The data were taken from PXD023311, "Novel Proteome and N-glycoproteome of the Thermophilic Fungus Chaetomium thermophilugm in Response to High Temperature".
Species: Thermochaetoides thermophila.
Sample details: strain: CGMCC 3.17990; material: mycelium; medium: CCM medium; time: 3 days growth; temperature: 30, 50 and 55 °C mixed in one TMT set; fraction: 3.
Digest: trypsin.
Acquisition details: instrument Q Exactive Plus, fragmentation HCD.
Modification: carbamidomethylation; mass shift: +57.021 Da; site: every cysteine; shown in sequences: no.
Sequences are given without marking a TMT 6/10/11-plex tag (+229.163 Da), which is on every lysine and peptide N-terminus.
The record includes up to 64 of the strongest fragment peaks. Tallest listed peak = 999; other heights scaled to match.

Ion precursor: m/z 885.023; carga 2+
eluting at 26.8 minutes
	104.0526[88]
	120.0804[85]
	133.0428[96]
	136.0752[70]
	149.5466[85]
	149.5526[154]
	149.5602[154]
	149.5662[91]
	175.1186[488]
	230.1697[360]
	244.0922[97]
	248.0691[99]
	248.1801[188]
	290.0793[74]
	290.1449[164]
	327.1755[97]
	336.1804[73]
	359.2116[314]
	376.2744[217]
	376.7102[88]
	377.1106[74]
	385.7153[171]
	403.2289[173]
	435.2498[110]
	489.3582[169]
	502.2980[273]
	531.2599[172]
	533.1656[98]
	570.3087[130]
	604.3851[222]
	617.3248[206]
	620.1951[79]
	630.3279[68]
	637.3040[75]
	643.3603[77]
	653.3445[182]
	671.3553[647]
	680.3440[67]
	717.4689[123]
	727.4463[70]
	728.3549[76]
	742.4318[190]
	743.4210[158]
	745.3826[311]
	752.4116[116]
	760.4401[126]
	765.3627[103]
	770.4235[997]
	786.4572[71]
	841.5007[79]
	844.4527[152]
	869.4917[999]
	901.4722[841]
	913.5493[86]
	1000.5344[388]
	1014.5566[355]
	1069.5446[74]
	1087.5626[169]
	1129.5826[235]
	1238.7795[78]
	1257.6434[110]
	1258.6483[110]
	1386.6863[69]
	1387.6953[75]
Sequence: GEDVIISVPVGTVVR (confidence 90%)
Modified residues: only the fixed ones
Chemical formula: C76[13C]4H138N19[15N]O24
Calculated mass: 1768.0297 Da
Share of listed intensity explained: 11%
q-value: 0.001
Species: Chaetomium thermophilum
Neutral mass: 1768.031 Da
Stretches of unproven order: G1-D3, S7-V8, P9-V14
Fragment matches:
  175.1186 y1
  230.1697 intact tag
  531.2599 b3
  630.3279 b4
  727.4463 y7
  913.5493 y9
  1238.7795 y12